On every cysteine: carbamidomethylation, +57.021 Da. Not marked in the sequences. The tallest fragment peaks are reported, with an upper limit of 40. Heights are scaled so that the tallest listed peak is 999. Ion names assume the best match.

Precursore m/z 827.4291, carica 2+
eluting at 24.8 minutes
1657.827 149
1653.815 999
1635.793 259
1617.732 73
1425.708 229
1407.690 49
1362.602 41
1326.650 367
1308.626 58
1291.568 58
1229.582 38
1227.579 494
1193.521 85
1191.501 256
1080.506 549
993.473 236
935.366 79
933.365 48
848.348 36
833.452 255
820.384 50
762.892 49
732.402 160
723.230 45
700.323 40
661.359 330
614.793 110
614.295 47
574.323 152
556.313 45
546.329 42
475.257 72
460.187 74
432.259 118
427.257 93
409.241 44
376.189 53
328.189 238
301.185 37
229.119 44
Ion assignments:
mz,ion
432.26,y4
732.40,y7 +ATQ
833.45,y8 +T
1080.51,y10 +SC
1227.58,y11 +F
614.30,y11²⁺
1326.65,y12 +V
1425.71,y13 +V
762.89,y14²⁺ +V
229.12,b2 +EV
328.19,b3 +V
427.26,b4 +V
574.32,b5 +F
661.36,b6 +S
993.47,b9 +CTA
1308.63,y12-H2O
1407.69,y13-H2O
409.24,b4-H2O
556.31,b5-H2O
546.33,a5
Suggested sequence: EVVVFSCTATQGTVR
Reliability: highly likely
Competing matches: none
Theoretical neutral mass: 1652.8192 Da
Backbone bonds with an ion: 10 of 14
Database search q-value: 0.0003
Observed mass: 1652.844 Da
Order not fixed by the main ion series: T10-Q11, G12-R15

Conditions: The biological source of the sample is Phytophthora nicotianae. Recorded for this sample: material: zoospore cell body membrane fraction; time: zoospore stage; medium: V8 liquid medium, then 2% water agar for 7 days, zoospores released in water; extract: membrane-enriched (Mem-PER), SDS-PAGE gel band in-gel tryptic digest. The digest was prepared with trypsin. MS used: timsTOF Pro.